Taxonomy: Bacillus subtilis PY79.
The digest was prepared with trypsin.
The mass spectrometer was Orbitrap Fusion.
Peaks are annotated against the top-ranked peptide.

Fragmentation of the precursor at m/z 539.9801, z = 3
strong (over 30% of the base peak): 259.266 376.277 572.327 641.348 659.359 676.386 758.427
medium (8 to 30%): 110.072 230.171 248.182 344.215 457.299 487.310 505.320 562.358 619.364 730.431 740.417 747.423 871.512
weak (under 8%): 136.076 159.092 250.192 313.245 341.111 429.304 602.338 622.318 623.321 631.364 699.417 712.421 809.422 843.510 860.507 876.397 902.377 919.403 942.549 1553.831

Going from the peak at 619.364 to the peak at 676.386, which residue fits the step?
The step is 57.022; glycine (G) has residue mass 57.021 and matches it.

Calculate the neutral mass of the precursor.
The expression (m/z − 1.00728) × 3 evaluates to 1616.918 Da.

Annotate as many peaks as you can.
[(230.171, "cleaved tag"), (344.215, "b1"), (376.277, "y1"), (429.304, "a2"), (457.299, "b2"), (487.310, "y2-18"), (505.320, "y2"), (572.327, "b3"), (602.338, "y3-17"), (619.364, "y3"), (631.364, "a4"), (641.348, "b4-18"), (659.359, "b4"), (676.386, "y4"), (730.431, "a5"), (740.417, "b5-18"), (747.423, "y5"), (758.427, "b5"), (860.507, "y6"), (871.512, "b6"), (942.549, "b7")]

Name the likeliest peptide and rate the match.
(tmt)-NLN(deam)SVLAGNEK(tmt)
Confidence: 99%

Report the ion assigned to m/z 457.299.
m/z 457.299 is assigned as b2, that is, the first 2 residues (NL), charge 1+.

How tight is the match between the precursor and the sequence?
The computed m/z is 539.9786; the error is therefore +2.8 ppm.